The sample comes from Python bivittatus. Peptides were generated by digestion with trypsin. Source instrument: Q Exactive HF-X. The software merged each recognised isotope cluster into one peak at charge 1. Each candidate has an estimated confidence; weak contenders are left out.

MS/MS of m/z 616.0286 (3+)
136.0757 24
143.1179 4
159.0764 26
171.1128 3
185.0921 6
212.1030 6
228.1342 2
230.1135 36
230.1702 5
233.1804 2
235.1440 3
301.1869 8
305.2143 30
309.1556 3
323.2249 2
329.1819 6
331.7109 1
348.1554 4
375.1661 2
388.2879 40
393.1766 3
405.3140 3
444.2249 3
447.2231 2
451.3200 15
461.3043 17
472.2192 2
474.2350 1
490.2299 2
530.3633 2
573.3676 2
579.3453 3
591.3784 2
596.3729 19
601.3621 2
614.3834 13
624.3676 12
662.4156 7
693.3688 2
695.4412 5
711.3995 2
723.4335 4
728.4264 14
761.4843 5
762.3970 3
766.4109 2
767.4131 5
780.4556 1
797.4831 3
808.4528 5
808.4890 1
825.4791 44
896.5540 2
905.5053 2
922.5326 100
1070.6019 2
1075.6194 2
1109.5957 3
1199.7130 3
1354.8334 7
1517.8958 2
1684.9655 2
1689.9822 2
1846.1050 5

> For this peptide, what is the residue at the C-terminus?
Lysine, i.e. K.

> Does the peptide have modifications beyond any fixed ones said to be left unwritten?
Yes. To report: a TMTpro tag on K6 and a TMTpro tag on K11.

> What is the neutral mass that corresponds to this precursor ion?
Neutral mass: 1845.064 Da; formula: (m/z − 1.00728) × 3.

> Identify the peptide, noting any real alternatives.
TGAVYK[TMTpro]PPNYK[TMTpro] - almost certain, 99%

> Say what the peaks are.
y5	922.5326
y4	825.4791
b3	230.1135
tag ion	305.2143
b2	159.0764
imm Y	136.0757
y2-H2O	596.3729
y1	451.3200
y3	728.4264
y2	614.3834
a4	301.1869
y6	1354.8334
b4	329.1819
b3-H2O	212.1030
VYK[TMTpro] internal	695.4412
y4-NH3	808.4528
AV-CO internal	143.1179
PPN internal	309.1556
AV internal	171.1128
y3-NH3	711.3995
GAV internal	228.1342
PPNY internal	472.2192
y5-NH3	905.5053
PNY internal	375.1661
y7	1517.8958
K[TMTpro]P internal	530.3633
b5-H2O	474.2350

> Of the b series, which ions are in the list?
b2, b3 and b4.

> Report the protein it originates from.
Myosin-binding protein C, cardiac-type (LOC103059827, A0A9F2QZM3), residues 475 to 485.